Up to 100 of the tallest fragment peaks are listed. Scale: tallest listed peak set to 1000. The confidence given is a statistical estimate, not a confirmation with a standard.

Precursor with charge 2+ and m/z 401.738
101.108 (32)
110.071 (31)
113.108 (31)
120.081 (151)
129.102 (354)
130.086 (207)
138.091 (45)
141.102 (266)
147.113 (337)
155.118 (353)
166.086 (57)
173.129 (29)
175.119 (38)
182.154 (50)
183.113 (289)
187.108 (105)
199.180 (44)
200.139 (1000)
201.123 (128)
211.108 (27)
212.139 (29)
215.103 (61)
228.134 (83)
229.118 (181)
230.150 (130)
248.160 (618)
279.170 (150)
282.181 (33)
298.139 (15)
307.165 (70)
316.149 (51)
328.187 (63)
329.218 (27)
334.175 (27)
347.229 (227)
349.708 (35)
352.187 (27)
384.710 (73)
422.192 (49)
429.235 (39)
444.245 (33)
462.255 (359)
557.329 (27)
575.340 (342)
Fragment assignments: 147.113 = y1+ | 248.160 = y2+ | 347.229 = y3+ | 462.255 = y4+ | 575.340 = y5+ | 228.134 = b2+ | 129.102 = y1-H2O+ | 130.086 = y1-NH3+ | 230.150 = y2-H2O+ | 329.218 = y3-H2O+ | 444.245 = y4-H2O+ | 557.329 = y5-H2O+ | 279.170 = y5-H2O++ | 211.108 = b2-NH3+ | 200.139 = a2+ | 173.129 = internal-VT-CO | 183.113 = internal-VT-H2O | 187.108 = internal-DV-CO | 201.123 = internal-VT | 215.103 = internal-DV | 229.118 = internal-ID | 298.139 = internal-DVT-H2O | 316.149 = internal-DVT | 328.187 = internal-IDV | 429.235 = internal-IDVT | 101.108 = imm. K
Ranked matches:
#1 NIIDVTK, 0.99
Explained intensity: 78%
Bond coverage: 5 of 6
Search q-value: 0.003
Measured neutral mass: 801.461 Da
Cleavage: one end was not made by the enzyme
Stretches of unproven order: N1-I2

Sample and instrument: Species of origin: Rattus norvegicus. Sample details: method: nanoLC-MS/MS, data-dependent acquisition, label-free. The proteins were cleaved with trypsin.